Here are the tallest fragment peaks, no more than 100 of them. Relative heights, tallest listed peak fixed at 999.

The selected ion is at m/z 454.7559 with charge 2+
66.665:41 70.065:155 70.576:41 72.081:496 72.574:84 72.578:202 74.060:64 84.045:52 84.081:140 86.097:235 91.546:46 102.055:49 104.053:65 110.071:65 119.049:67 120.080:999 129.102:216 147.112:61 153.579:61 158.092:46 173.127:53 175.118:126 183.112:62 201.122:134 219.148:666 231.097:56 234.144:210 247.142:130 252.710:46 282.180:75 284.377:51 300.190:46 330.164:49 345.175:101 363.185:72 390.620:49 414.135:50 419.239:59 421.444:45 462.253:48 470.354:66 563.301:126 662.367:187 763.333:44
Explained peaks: {"72.08": "Imm-V", "74.06": "Imm-T", "84.05": "Imm-E-H2O", "84.08": "Imm-K-NH3", "102.06": "Imm-E", "120.08": "Imm-F", "129.10": "y1-H2O", "147.11": "y1", "173.13": "int VT-CO", "183.11": "int VT-H2O", "201.12": "int VT", "219.15": "a2", "234.14": "y2", "247.14": "b2", "282.18": "int VVT-H2O", "300.19": "int VVT", "330.16": "int TVE", "345.18": "y3-H2O", "363.19": "y3", "462.25": "y4", "563.30": "y5", "662.37": "y6"}
Best candidate: FVVTVESK
Certainty: 0.99
Alternatives: none
PTMs: none
Precursor error: -4.7 ppm
Protein: Putative Helicase (NITMOv2_3343, A0A0K2GFK9)
Taxon: Nitrospira moscoviensis
Residues the ladder does not order: F1-V2

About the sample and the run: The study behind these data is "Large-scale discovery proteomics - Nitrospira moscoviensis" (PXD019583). The sample material stems from Nitrospira moscoviensis. Sample details: run type: fraction series; strain: M-1; genome: NZ_CP011801.1; material: cells; medium: NOB mineral salts medium with nitrite; setting: membrane bioreactor, steady state; extract: soluble protein fraction, high pH reversed-phase fractionated; fraction: high pH fraction 8. Protein cleavage by trypsin. Spectra from Q Exactive.